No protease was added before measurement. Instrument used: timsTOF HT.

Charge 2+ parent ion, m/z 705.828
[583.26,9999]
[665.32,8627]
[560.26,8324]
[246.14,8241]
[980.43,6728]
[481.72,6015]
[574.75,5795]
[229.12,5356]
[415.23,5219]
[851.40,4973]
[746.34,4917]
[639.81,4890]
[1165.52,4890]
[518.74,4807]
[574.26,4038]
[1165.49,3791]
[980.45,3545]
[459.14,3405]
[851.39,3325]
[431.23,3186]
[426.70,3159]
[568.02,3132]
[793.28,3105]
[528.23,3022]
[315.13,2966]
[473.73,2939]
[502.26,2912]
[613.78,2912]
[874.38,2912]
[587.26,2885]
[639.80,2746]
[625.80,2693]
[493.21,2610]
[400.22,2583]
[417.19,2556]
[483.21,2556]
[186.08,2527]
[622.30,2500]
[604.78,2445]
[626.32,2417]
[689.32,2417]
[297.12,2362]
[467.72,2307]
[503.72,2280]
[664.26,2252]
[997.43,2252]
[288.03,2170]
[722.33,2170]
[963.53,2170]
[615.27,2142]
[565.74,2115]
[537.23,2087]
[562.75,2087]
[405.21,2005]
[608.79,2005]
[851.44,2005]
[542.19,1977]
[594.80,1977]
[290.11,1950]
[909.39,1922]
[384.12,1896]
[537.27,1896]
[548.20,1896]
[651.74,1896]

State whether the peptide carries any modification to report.
Negative.

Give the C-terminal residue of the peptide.
It is asparagine (N).

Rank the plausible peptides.
GQTKSYGEEGQLN
Reliability: 99%

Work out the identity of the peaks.
- b2, 186.08
- y2-NH3, 229.12
- y2, 246.14
- b4, 415.23
- b8-H2O^2, 417.19
- y4, 431.23
- b9-H2O^2, 481.72
- b5, 502.26
- y5, 560.26
- b11-H2O^2, 574.26
- b11-NH3^2, 574.75
- b11^2, 583.26
- y11-NH3^2, 604.78
- b12^2, 639.81
- b6, 665.32
- y6, 689.32
- b7, 722.33
- y7, 746.34
- b8, 851.39
- y8, 909.39
- b9, 980.43
- b11, 1165.52